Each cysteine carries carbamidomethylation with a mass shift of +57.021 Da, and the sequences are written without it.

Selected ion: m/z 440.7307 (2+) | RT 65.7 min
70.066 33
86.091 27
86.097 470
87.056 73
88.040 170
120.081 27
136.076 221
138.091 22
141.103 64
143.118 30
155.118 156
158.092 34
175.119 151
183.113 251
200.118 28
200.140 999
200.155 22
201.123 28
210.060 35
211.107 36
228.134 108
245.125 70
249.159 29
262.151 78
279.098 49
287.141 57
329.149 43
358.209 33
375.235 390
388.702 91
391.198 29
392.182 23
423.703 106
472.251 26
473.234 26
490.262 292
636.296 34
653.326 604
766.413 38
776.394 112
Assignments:
mz,ion
86.097,Imm-L/I
87.056,a1
88.040,Imm-D
136.076,Imm-Y
158.092,y1-NH3
175.119,y1
183.113,internal-LS-H2O
200.140,a2
201.123,internal-LS
211.107,b2-NH3
228.134,b2
245.125,y2-NH3
262.151,y2
279.098,internal-YD
358.209,y3-NH3
375.235,y3
391.198,b3
392.182,internal-LYD
472.251,y4-H2O
473.234,y4-NH3
490.262,y4
636.296,y5-NH3
653.326,y5
766.413,y6
Proposed peptide: NLYDLSR
How sure: secure, 99%
Could also be: -
Elemental formula: C38H61N11O13
Monoisotopic mass: 879.4450 Da
Protein: CUB_2 domain-containing protein (B0024.4, Q17420)
Position in protein: 66-72
Taxon: Caenorhabditis elegans
Order taken from the database: none

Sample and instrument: The study's record names Caenorhabditis elegans and Homo sapiens. The protein sample was treated with trypsin for digestion. Mass spectrometer: Q Exactive HF. Fragmentation method: HCD.